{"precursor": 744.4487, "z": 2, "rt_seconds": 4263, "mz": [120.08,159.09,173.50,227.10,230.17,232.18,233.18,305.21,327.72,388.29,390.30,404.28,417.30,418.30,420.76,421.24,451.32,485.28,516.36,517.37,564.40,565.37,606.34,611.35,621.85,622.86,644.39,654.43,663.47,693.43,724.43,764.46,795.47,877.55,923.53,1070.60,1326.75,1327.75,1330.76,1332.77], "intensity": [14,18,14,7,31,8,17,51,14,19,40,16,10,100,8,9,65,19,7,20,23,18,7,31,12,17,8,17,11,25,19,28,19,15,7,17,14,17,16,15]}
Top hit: [TMTpro]-IFQALC[Carbamidomethyl]K[TMTpro] 0.99
Mods: a TMTpro tag on the N-terminus, carbamidomethylation on C6 and a TMTpro tag on K7; Chemical formula: C56[13C]14H116N12[15N]4O16S; Calculated mass: 1486.8827 Da; Precursor error: +0.1 ppm; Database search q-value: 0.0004; Measured neutral mass: 1486.883 Da
Matched peaks: 120.08 (Imm-F), 305.21 (cleaved tag), 390.30 (a1), 418.30 (b1), 451.32 (y1), 565.37 (b2), 611.35 (y2), 693.43 (b3), 724.43 (y3), 764.46 (b4), 795.47 (y4), 877.55 (b5), 923.53 (y5), 1070.60 (y6)

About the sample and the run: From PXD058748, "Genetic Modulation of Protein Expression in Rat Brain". Organism: Rattus norvegicus. Recorded for this sample: material: whole brain. Enzymatic digestion was performed using trypsin. Fragmentation by HCD; spectra measured on Orbitrap Fusion.